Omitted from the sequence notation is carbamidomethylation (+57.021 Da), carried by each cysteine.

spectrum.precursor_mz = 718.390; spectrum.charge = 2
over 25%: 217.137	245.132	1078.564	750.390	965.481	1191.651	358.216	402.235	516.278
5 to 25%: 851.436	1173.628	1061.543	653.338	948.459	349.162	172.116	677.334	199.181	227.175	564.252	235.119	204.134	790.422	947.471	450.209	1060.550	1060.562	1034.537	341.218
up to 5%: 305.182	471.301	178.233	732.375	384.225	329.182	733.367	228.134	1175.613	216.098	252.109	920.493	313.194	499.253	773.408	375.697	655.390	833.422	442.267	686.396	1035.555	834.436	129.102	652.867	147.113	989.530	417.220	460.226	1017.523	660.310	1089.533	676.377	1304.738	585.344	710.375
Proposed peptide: MIILNTPHNPTGK
Confidence: 0.99
Chemical formula: C63H106N18O18S; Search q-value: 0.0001
Marked peaks:
129.102,y1-H2O
147.113,y1
199.181,int(II-CO)
204.134,y2
216.098,int(NT)
217.137,a2
227.175,int(II)
228.134,int(LN)
235.119,int(PH)
245.132,b2
252.109,int(HN)
305.182,y3
329.182,int(LNT)
341.218,int(ILN)
349.162,int(PHN)
358.216,b3
375.697,y7²⁺
384.225,y4-H2O
402.235,y4
417.220,y8-H2O²⁺
442.267,int(ILNT)
450.209,int(NTPH)
471.301,b4
499.253,y5-NH3
516.278,y5
585.344,b5
652.867,y12²⁺
653.338,y6
686.396,b6
732.375,y7-H2O
733.367,y7-NH3
750.390,y7
833.422,y8-H2O
851.436,y8
920.493,b8
947.471,y9-H2O
948.459,y9-NH3
965.481,y9
1017.523,b9-NH3
1034.537,b9
1060.550,y10-H2O
1061.543,y10-NH3
1078.564,y10
1173.628,y11-H2O
1191.651,y11
1304.738,y12

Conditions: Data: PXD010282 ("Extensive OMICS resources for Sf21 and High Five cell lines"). The study covers Spodoptera frugiperda and Trichoplusia ni. The protease used was trypsin. Note that fragments of known charge are reported as if singly charged.